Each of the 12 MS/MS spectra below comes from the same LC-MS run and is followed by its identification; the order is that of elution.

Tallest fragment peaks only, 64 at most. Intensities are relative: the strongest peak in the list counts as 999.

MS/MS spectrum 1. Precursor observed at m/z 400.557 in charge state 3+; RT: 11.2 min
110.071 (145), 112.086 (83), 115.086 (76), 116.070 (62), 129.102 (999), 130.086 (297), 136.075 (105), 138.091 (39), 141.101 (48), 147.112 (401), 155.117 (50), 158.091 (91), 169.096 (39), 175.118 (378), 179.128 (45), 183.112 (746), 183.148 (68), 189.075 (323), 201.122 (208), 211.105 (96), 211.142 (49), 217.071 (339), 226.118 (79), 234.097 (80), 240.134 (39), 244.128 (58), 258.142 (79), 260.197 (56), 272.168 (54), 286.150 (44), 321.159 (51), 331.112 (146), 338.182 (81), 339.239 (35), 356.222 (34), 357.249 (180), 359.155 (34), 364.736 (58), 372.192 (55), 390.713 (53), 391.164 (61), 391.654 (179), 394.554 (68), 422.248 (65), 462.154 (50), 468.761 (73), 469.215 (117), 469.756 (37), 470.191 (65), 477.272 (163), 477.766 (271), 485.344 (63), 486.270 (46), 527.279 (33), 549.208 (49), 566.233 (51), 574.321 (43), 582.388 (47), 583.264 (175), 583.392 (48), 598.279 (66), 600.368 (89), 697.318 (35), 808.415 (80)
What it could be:
* EVQDKDKPLK [very strong, 99%]
Calculated monoisotopic mass: 1198.6558 Da; Share of listed intensity explained: 43%; Source protein: Nipped-B-like protein (NIPBL, Q6KC79); Location: 494-503
Peak assignments:
129.102 → y1-H2O
130.086 → y1-NH3
147.112 → y1
179.128 → y3^2
201.122 → a2
211.105 → b2-H2O
260.197 → y2
339.239 → y3-H2O
356.222 → y6-NH3^2
357.249 → y3
359.155 → internal DKD
364.736 → y6^2
394.554 → precursor-H2O^3
422.248 → y7^2
477.272 → y8-H2O^2
477.766 → y8-NH3^2
485.344 → y4
527.279 → b9^2
583.264 → b5-NH3
600.368 → y5
697.318 → b6-H2O

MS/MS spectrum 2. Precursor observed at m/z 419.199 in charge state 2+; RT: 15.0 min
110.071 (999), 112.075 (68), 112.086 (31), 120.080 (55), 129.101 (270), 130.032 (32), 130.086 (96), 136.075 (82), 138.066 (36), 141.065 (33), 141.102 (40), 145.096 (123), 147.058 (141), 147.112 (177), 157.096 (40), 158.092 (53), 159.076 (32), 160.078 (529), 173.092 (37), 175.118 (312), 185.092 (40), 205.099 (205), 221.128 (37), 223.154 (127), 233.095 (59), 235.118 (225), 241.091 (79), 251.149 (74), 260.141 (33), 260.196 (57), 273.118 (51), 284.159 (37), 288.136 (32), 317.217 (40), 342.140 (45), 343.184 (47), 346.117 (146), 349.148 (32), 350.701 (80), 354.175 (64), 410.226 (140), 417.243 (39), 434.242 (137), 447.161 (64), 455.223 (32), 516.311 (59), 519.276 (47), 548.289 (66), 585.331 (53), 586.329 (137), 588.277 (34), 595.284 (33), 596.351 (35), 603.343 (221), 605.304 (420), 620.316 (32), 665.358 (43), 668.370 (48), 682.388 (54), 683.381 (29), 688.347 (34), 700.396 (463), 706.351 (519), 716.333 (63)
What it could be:
* MTGNC[+71.0371]LK [strong, 90%]
Source protein: Ribosome biogenesis protein BRX1 homolog (BRIX1, Q8TDN6); Location: 154-160
Peak assignments:
129.101 → y1-H2O
130.086 → y1-NH3
147.112 → y1
205.099 → a2
233.095 → b2
260.196 → y2
273.118 → internal TGN
346.117 → internal GNC[+71.0371]
434.242 → y3
447.161 → internal TGNC[+71.0371]
548.289 → y4
588.277 → y5-NH3
605.304 → y5
688.347 → y6-H2O
706.351 → y6
Probable co-eluting peptide: HPSVLER (2+, m/z 419.23): y1 175.118, b2 235.118, y3 417.243, y4 516.311, y5 603.343, y6 700.396

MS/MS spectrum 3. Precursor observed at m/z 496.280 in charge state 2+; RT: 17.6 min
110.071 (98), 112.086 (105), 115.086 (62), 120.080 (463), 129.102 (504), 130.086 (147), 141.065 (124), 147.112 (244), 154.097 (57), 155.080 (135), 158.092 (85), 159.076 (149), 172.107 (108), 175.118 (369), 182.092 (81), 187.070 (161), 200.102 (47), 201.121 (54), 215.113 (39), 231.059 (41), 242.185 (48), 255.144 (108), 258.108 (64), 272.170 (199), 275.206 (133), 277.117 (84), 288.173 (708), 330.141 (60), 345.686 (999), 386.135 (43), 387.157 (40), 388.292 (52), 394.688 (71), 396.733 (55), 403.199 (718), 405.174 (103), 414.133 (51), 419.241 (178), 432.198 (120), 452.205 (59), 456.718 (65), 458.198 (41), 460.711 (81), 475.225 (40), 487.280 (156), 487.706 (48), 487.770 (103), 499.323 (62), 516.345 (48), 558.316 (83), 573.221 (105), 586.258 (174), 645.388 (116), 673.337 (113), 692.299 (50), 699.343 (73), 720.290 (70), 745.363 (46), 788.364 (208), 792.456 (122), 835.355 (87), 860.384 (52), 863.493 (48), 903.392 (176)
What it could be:
* QAFEQIKK [very strong, 99%]
Calculated monoisotopic mass: 990.5498 Da; Share of listed intensity explained: 30%; Source protein: Structural maintenance of chromosomes protein 1A (SMC1A, Q14683); Location: 1057-1064
Peak assignments:
120.080 → immonium F
129.102 → y1-H2O
130.086 → y1-NH3
147.112 → y1
172.107 → a2
182.092 → b2-H2O
200.102 → b2
275.206 → y2
330.141 → b3-NH3
388.292 → y3
396.733 → y6^2
405.174 → internal FEQ
458.198 → b4-H2O
487.770 → precursor-NH3^2
499.323 → y4-NH3
516.345 → y4
586.258 → b5-H2O
645.388 → y5
699.343 → b6-H2O
792.456 → y6
863.493 → y7

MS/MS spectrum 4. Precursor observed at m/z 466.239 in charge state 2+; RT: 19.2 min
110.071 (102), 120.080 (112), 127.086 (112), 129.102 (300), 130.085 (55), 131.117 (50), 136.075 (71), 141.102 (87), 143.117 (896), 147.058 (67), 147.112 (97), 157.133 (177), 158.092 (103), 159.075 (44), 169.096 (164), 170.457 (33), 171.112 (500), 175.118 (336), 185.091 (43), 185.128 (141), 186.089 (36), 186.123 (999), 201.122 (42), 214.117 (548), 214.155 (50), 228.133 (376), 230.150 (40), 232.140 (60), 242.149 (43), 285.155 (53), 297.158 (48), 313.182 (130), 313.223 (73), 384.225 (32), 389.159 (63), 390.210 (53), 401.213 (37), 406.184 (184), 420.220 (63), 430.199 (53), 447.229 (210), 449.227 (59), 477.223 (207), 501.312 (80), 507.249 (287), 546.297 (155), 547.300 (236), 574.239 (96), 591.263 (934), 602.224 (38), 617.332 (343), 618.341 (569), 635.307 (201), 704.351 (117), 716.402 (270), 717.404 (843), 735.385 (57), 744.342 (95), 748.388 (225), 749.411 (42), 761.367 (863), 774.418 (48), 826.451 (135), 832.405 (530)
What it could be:
* VAGINAC[+71.0371]GR [strong, 90%]
Source protein: Host cell factor 1 (HCFC1, P51610); Location: 1866-1874
Peak assignments:
143.117 → a2
158.092 → y1-NH3
171.112 → b2
175.118 → y1
228.133 → b3
232.140 → y2
242.149 → internal AGI
285.155 → internal GIN
389.159 → y3-NH3
406.184 → y3
477.223 → y4
574.239 → y5-NH3
591.263 → y5
704.351 → y6
744.342 → y7-NH3
761.367 → y7
832.405 → y8
Probable co-eluting peptide: NVVAVGTGGR (2+, m/z 465.26): b2 214.117, b4 384.225, y4 390.210, y5 447.229, y6 546.297, y7 617.332, y8 716.402

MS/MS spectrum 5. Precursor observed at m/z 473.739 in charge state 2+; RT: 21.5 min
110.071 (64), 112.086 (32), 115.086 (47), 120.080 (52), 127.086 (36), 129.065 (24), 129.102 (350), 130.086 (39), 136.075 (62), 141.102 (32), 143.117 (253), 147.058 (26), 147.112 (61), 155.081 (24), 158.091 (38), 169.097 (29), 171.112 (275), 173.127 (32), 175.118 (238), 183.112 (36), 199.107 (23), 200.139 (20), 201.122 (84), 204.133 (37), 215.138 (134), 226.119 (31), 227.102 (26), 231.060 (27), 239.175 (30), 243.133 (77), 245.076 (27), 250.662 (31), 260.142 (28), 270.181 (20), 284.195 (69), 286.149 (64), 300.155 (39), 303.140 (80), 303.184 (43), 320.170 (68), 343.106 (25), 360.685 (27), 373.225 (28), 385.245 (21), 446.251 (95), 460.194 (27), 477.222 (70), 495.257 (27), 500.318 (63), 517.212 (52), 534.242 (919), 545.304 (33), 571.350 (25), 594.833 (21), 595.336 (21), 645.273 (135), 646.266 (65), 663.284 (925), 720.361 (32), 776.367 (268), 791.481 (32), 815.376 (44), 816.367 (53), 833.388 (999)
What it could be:
* LGLEGC[+71.0371]QR [strong, 90%]
Source protein: Exosome complex component MTR3 (EXOSC6, Q5RKV6); Location: 243-250
Peak assignments:
112.086 → immonium R-NH3
143.117 → a2
158.091 → y1-NH3
171.112 → b2
175.118 → y1
215.138 → internal LE-CO
243.133 → internal LE
284.195 → b3
286.149 → y2-NH3
300.155 → internal GLE
460.194 → y3-NH3
477.222 → y3
517.212 → y4-NH3
534.242 → y4
645.273 → y5-H2O
663.284 → y5
776.367 → y6
815.376 → y7-H2O
816.367 → y7-NH3
833.388 → y7

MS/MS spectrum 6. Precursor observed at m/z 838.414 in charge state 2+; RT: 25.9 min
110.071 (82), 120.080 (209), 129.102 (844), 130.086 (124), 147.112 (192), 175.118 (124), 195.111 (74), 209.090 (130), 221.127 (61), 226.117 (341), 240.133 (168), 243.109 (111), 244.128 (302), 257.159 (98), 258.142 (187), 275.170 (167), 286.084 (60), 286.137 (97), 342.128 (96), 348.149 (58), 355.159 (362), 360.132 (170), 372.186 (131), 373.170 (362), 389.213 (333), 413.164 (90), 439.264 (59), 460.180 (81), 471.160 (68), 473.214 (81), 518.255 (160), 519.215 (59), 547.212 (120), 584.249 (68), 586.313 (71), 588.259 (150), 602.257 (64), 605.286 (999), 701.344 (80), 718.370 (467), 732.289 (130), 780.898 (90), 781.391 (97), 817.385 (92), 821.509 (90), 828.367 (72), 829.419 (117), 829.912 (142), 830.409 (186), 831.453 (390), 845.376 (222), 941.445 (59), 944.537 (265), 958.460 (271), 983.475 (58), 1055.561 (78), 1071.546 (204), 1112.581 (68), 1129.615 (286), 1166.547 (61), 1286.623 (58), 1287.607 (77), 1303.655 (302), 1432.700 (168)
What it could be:
* DKEC[+71.0371]GQLLISENQK [strong, 90%]
Source protein: PHD finger protein 6 (PHF6, Q8IWS0); Location: 25-38
Peak assignments:
129.102 → y1-H2O
130.086 → y1-NH3
147.112 → y1
226.117 → b2-H2O
243.109 → internal NQ
244.128 → b2
257.159 → y2-H2O
258.142 → y2-NH3
275.170 → y2
355.159 → b3-H2O
360.132 → internal C[+71.0371]GQ
372.186 → y3-NH3
373.170 → b3
389.213 → y3
473.214 → internal C[+71.0371]GQL
518.255 → y4
547.212 → b4
588.259 → y5-NH3
605.286 → y5
718.370 → y6
732.289 → b6
780.898 → y13^2
817.385 → a7
831.453 → y7
845.376 → b7
944.537 → y8
958.460 → b8
1055.561 → y9-NH3
1071.546 → b9
1112.581 → y10-NH3
1129.615 → y10
1286.623 → y11-NH3
1287.607 → b11
1303.655 → y11
1432.700 → y12

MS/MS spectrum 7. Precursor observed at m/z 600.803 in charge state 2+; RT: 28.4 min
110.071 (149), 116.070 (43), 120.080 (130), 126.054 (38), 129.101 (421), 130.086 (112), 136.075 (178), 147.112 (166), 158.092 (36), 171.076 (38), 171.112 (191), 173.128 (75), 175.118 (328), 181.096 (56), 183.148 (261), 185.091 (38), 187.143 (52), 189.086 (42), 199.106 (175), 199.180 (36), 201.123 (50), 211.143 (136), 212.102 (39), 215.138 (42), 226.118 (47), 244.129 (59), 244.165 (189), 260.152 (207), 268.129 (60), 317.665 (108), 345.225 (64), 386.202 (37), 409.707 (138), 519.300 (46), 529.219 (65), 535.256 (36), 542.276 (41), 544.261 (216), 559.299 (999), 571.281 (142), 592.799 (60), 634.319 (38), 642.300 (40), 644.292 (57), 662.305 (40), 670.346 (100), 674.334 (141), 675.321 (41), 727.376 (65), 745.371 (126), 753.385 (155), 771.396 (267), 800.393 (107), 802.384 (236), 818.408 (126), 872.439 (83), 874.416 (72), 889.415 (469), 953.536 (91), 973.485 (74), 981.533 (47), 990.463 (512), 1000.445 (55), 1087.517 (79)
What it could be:
* LPTSGADPLC[+71.0371]R [strong, 90%]
Source protein: Retinoic acid-induced protein 1 (RAI1, Q7Z5J4); Location: 1391-1401
Peak assignments:
158.092 → y1-NH3
171.076 → internal TS-H2O
171.112 → internal PT-CO
175.118 → y1
181.096 → internal PT-H2O
183.148 → a2
189.086 → internal TS
199.106 → internal PT
211.143 → b2
529.219 → internal PTSGAD
535.256 → y10-H2O^2
542.276 → y4-NH3
544.261 → y10^2
559.299 → y4
642.300 → b7
802.384 → y7
889.415 → y8
990.463 → y9
1087.517 → y10

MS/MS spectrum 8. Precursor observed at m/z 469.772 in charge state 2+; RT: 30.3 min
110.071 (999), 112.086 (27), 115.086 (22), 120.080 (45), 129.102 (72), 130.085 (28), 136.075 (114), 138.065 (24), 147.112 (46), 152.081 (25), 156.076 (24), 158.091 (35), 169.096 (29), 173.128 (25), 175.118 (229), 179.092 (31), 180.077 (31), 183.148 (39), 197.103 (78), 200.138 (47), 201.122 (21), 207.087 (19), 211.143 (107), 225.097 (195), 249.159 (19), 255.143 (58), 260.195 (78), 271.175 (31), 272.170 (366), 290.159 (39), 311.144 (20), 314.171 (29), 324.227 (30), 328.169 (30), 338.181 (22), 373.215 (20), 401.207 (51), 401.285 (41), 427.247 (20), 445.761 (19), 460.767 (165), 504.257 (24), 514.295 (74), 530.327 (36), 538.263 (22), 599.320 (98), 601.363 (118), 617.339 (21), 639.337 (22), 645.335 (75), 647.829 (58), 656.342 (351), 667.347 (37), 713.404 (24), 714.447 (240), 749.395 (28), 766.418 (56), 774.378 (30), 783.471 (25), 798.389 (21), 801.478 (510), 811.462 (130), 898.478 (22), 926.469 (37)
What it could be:
* HSLAEILR [very strong, 99%]
Calculated monoisotopic mass: 937.5345 Da; Share of listed intensity explained: 53%; Source protein: ATP-dependent DNA helicase DDX31 (DDX31, Q9H8H2); Location: 781-788
Peak assignments:
110.071 → immonium H
112.086 → immonium R-NH3
158.091 → y1-NH3
173.128 → internal SL-CO
175.118 → y1
197.103 → a2
201.122 → internal SL
207.087 → b2-H2O
225.097 → b2
271.175 → y2-NH3
314.171 → internal LAE
338.181 → b3
401.285 → y3
460.767 → precursor-H2O^2
530.327 → y4
538.263 → b5
601.363 → y5
714.447 → y6
783.471 → y7-H2O
801.478 → y7

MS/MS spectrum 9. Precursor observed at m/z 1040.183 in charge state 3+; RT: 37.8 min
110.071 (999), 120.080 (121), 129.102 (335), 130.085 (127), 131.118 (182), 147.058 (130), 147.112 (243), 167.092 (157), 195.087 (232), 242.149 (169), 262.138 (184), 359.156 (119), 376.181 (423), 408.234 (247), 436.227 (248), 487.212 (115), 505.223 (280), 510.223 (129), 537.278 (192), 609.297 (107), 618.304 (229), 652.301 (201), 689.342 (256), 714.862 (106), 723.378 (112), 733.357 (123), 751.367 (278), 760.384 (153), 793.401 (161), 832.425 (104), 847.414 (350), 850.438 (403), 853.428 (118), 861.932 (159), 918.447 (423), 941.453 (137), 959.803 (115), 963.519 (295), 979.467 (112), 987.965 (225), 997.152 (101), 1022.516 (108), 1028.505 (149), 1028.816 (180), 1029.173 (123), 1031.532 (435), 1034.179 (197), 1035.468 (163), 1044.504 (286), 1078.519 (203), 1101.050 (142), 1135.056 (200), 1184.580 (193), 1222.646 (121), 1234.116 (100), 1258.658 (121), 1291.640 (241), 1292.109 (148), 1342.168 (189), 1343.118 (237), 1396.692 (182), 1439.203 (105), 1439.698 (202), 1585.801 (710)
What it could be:
* LQGHTDVVISTAC[+71.0371]HPTENIIASAALENDK [strong, 90%]
Source protein: WD repeat-containing protein 5 (WDR5, P61964); Location: 297-325
Peak assignments:
110.071 → immonium H
129.102 → y1-H2O
130.085 → y1-NH3
147.112 → y1
167.092 → internal GH-CO
195.087 → internal GH
242.149 → b2
262.138 → y2
359.156 → y3-NH3
376.181 → y3
408.234 → a4
436.227 → b4
487.212 → y4-H2O
505.223 → y4
537.278 → b5
618.304 → y5
652.301 → b6
689.342 → y6
723.378 → a7
733.357 → b7-H2O
751.367 → b7
760.384 → y7
793.401 → y15^2
832.425 → b8-H2O
847.414 → y8
850.438 → b8
853.428 → y16-NH3^2
861.932 → y16^2
918.447 → y9
959.803 → y27^3
963.519 → b9
979.467 → b18-NH3^2
987.965 → b18^2
1031.532 → y10
1034.179 → precursor-H2O^3
1044.504 → b19^2
1078.519 → y20^2
1101.050 → b20^2
1135.056 → y21^2
1184.580 → y22^2
1222.646 → b12
1234.116 → y23^2
1258.658 → y12
1291.640 → y24^2
1342.168 → y25^2
1396.692 → b13
1439.203 → y27^2
1439.698 → y27^2+i
1585.801 → y15

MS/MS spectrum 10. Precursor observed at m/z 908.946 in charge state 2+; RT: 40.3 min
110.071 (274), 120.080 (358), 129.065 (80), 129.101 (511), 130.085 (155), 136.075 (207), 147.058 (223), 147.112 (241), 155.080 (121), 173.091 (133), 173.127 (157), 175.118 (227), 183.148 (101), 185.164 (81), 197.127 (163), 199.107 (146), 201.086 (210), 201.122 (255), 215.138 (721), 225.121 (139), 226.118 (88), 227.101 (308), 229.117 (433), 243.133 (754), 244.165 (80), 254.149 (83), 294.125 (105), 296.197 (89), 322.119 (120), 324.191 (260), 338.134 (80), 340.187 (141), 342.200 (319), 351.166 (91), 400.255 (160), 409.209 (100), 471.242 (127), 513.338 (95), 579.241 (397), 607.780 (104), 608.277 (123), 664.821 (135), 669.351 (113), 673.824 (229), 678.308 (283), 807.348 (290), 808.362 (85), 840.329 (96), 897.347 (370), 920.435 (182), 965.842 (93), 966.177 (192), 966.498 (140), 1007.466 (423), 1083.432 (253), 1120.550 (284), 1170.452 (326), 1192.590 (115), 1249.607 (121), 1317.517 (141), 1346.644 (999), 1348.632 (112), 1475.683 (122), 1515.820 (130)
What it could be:
* EIVEPELSIEVC[+71.0371]EEK [strong, 90%]
Source protein: Cytoskeleton-associated protein 5 (CKAP5, Q14008); Location: 581-595
Peak assignments:
129.101 → y1-H2O
130.085 → y1-NH3
147.112 → y1
173.127 → internal LS-CO
199.107 → internal EP-CO
201.122 → internal LS
215.138 → a2
225.121 → b2-H2O
227.101 → internal EP
229.117 → internal VE
243.133 → b2
324.191 → b3-H2O
340.187 → internal PEL
342.200 → b3
471.242 → b4
579.241 → y4
664.821 → y11-H2O^2
673.824 → y11^2
678.308 → y5
807.348 → y6
920.435 → y7
1007.466 → y8
1120.550 → y9
1346.644 → y11
1475.683 → y12

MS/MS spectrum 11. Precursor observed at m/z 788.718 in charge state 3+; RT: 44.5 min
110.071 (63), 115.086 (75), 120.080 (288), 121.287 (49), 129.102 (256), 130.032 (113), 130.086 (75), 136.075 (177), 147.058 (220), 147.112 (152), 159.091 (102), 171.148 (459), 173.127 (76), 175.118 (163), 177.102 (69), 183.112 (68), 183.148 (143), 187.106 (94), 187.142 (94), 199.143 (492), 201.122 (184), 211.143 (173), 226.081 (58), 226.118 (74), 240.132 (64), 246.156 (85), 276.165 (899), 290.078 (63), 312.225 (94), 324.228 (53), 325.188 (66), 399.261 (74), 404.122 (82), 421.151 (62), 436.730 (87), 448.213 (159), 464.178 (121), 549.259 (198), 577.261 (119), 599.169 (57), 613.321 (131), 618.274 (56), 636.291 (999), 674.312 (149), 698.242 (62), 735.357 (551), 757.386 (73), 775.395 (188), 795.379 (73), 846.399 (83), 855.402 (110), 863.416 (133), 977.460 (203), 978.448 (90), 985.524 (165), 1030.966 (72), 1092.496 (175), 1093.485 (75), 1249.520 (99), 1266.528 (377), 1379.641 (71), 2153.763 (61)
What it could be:
* VVISGFGDPLIC[+71.0371]DNQVSTGDTR [strong, 90%]
Source protein: Agrin (AGRN, O00468); Location: 92-113
Peak assignments:
120.080 → immonium F
171.148 → a2
173.127 → internal IS-CO
175.118 → y1
183.112 → internal IS-H2O
183.148 → internal PL-CO
187.106 → internal VS
199.143 → b2
201.122 → internal IS
211.143 → internal PL
276.165 → y2
290.078 → internal C[+71.0371]D
312.225 → b3
324.228 → internal PLI
399.261 → b4
404.122 → internal C[+71.0371]DN
448.213 → y4
549.259 → y5
636.291 → y6
735.357 → y7
757.386 → b8-H2O
775.395 → b8
795.379 → y14^2
863.416 → y8
977.460 → y9
985.524 → b10
1266.528 → y11

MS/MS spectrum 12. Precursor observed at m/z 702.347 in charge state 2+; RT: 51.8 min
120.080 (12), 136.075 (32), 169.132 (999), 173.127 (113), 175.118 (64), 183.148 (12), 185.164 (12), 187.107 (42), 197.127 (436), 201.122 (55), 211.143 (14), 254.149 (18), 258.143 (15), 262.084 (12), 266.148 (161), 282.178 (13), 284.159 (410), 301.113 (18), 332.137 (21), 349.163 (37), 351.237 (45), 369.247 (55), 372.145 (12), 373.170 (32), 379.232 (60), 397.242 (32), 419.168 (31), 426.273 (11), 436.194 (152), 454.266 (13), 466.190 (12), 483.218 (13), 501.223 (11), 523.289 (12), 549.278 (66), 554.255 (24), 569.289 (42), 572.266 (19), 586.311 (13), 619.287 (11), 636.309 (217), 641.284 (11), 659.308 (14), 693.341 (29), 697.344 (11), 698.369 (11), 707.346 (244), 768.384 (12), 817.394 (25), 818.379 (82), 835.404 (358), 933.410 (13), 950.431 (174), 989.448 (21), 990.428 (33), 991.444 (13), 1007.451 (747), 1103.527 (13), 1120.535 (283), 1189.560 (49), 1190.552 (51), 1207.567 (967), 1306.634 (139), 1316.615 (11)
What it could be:
* QDGLSPKEISC[+71.0371]R [strong, 90%]
Source protein: SH3 and PX domain-containing protein 2B (SH3PXD2B, A1X283); Location: 716-727
Peak assignments:
175.118 → y1
301.113 → b3
332.137 → y2-NH3
349.163 → y2
419.168 → y3-NH3
436.194 → y3
483.218 → b5-H2O
501.223 → b5
549.278 → y4
693.341 → precursor-H2O^2

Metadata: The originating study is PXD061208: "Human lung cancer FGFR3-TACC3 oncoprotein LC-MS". The sample is from Homo sapiens. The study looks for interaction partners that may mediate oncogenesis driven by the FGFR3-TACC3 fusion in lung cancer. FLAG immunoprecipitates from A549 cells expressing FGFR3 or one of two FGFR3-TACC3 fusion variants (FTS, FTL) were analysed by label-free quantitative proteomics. RIPA lysis, anti-FLAG M2 bead immunoprecipitation, FASP trypsin digestion; nanoLC (C18, 60 min gradient) on Orbitrap Exploris 480 with FAIMS (-40/-60 V), DDA HCD, label-free. The sample: strain: A549; material: cell lysate immunoprecipitate; extract: anti-FLAG immunoprecipitation. The digestion used trypsin. MS2 spectra: HCD, acquired on Orbitrap Exploris 480.